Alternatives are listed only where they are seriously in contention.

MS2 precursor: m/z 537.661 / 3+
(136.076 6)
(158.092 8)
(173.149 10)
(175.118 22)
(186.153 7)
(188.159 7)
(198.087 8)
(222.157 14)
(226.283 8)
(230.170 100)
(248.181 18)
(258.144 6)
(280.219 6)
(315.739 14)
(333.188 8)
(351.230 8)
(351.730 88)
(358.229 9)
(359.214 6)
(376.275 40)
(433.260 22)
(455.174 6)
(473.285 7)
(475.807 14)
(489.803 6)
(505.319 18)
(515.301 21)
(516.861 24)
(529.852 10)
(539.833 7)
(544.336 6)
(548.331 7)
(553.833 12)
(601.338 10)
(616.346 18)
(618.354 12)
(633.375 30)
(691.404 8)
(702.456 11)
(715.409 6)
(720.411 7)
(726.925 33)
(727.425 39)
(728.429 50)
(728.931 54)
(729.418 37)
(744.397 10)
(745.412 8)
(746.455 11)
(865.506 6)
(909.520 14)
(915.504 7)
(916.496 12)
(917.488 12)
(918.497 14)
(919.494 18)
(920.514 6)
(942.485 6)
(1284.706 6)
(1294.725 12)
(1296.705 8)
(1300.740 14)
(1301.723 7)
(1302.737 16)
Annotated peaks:
- imm Y, 136.076
- intact tag, 230.170
- b2++, 351.730
- y1, 376.275
- b3++, 433.260
- b4++, 489.803
- y2, 505.319
- b5++, 553.833
- y3-NH3, 616.346
- b6++, 618.354
- y3, 633.375
- b2, 702.456
- y4, 746.455
- b3, 865.506
- y5, 909.520
Top candidate: [TMT6plex]-K[TMT6plex]DYIQEK[TMT6plex], medium; else [TMT6plex]-K[TMT6plex]DYLQEK[TMT6plex], very low
I/L variants: identical fragment masses.
Neutral mass: 1609.961 Da

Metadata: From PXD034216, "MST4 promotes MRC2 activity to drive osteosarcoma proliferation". In terms of species, the sample is from Homo sapiens. Experimental condition: strain: SaOS-2; material: osteosarcoma cells; tmt mix: MST4 overexpression and empty vector control, three replicates each. Enzyme used for proteolysis: trypsin. MS/MS on Orbitrap Fusion, fragmentation by HCD.